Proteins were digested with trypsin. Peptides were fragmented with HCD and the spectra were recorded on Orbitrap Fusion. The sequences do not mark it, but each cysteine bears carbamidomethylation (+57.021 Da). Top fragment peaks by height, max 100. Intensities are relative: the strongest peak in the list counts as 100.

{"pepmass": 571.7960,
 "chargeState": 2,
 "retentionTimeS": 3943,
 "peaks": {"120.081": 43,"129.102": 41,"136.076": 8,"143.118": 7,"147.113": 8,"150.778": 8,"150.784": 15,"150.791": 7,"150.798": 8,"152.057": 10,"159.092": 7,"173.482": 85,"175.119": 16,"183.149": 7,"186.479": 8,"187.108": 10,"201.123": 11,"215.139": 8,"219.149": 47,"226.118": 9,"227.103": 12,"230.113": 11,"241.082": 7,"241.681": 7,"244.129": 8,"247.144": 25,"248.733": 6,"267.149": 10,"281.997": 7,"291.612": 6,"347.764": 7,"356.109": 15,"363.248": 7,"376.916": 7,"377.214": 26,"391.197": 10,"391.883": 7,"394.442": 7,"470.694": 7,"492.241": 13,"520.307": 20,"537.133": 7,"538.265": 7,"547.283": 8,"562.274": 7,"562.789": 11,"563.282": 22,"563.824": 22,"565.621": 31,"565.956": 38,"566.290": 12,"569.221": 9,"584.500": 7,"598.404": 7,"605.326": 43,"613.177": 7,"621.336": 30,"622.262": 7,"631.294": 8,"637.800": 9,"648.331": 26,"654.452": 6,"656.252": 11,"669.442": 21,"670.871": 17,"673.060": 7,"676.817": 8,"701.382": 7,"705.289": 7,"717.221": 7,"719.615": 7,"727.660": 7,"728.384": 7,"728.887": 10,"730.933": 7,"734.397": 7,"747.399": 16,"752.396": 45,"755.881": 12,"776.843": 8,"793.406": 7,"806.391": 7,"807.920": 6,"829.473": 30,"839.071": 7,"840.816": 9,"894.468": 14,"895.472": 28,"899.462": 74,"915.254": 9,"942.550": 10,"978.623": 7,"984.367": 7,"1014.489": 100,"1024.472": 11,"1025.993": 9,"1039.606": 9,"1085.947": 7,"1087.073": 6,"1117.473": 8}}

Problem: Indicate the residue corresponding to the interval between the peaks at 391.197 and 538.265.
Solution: It works out to 147.068, which fits phenylalanine (F) (residue mass 147.068).

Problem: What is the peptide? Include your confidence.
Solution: KDFFLDTTR
Match confidence: 99%
Also possible: nothing close

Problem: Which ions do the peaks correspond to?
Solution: 120.081: Imm-F, 175.119: y1, 226.118: b2-H2O, 227.103: b2-NH3, 244.129: b2, 377.214: y3, 391.197: b3, 492.241: y4, 538.265: b4, 562.789: precursor-H2O 2+, 563.282: precursor-NH3 2+, 605.326: y5, 752.396: y6, 899.462: y7, 1014.489: y8
Probable co-eluting peptide: VFFVTNNATK, 2+, precursor 570.81. Ions: 147.113: y1, 247.144: b2, 547.283: y5, 648.331: y6, 747.399: y7, 894.468: y8